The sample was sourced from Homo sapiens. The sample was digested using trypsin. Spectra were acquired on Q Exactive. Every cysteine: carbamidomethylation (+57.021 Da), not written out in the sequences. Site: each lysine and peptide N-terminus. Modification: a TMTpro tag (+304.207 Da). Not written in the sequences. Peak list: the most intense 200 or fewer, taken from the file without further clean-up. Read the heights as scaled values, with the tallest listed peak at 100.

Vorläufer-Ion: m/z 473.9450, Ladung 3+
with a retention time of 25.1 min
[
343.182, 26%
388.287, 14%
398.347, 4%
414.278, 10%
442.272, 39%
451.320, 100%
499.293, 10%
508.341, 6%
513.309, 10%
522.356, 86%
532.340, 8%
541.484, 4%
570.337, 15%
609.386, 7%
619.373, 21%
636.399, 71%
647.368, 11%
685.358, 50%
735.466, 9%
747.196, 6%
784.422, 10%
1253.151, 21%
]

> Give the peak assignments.
343.182 [b4(2+)], 414.278 [a1], 442.272 [b1], 451.320 [y1], 499.293 [b2], 522.356 [y2], 619.373 [y3-NH3], 636.399 [y3], 685.358 [b4], 735.466 [y4], 784.422 [b5]

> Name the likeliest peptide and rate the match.
HGADVNAK - 99%